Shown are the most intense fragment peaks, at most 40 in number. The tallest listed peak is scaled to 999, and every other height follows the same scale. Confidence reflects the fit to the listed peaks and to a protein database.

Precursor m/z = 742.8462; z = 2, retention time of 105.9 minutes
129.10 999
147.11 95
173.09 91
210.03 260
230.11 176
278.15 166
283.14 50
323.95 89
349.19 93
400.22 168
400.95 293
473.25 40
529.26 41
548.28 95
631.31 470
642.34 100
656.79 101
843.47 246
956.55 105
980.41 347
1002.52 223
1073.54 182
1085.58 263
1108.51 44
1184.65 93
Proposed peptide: TAGFKDAMDAAQMK
Est. probability: 0.99
PTMs: none; Chemical formula: C62H101N17O21S2; Precursor error: -1.4 ppm; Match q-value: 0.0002; Species: Pseudomonas putida; Measured neutral mass: 1483.678 Da; Residues the ladder does not order: T1-A2, D6-D9, A10-Q12
Fragment assignments: 129.10 is y1-H2O, 147.11 is y1, 173.09 is b2, 230.11 is b3, 278.15 is y2, 548.28 is y5, 656.79 is y12 2+, 980.41 is y9, 1108.51 is y10

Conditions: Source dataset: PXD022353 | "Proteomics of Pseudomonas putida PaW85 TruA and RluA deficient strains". Source species: Pseudomonas putida KT2440. Recorded for this sample: strain: PaW85 (KT2440 isogenic); material: whole cells; genotype: truA deletion; medium: M9 glucose + casamino acids; time: mid-log phase. For digestion, trypsin was used. Which instrument? LTQ Orbitrap XL.